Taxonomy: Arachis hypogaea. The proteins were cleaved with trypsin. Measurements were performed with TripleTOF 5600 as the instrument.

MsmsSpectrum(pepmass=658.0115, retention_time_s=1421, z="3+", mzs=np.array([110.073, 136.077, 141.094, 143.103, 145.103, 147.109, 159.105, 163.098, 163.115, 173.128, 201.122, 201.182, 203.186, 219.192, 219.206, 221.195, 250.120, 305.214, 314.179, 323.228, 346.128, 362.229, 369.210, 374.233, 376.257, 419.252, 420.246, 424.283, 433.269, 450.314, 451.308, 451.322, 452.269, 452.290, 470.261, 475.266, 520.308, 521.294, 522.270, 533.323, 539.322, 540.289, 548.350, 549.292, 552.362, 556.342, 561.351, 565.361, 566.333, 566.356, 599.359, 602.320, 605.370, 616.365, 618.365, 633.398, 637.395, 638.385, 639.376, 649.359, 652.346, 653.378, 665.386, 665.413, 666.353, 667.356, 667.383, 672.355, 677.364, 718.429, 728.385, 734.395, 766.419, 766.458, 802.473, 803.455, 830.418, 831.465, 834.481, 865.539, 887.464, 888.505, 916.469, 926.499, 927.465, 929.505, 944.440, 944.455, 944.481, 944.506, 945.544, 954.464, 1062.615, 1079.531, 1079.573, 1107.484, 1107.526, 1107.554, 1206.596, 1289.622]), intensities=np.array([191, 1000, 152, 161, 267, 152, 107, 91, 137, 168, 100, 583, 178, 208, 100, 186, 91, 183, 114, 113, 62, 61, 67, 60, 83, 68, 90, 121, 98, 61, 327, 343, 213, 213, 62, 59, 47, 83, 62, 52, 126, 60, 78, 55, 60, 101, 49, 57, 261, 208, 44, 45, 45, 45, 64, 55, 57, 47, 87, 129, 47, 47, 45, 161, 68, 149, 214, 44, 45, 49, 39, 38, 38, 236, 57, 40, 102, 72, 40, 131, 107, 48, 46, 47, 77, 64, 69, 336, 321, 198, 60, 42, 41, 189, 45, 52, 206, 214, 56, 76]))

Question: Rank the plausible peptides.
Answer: (itraq8)-FSQYGGYVTVDK(itraq8)
Estimated confidence: 99%

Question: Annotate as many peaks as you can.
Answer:
y_1: 451.322
y_2: 566.356
y_3: 665.413
y_4: 766.458
y_5: 865.539
y_5(2+): 433.269
b_1: 452.290
b_2: 539.322
b_3: 667.383
b_5: 887.464
b_6: 944.481
b_7: 1107.554
b_8: 1206.596
y_2-18: 548.350
b_2-18: 521.294
b_3-18: 649.359
b_6-17: 927.465
b_9-18: 1289.622
a_1: 424.283
a_3: 639.376
precursor-17(3+): 652.346
Imm-Y: 136.077
cleaved tag: 305.214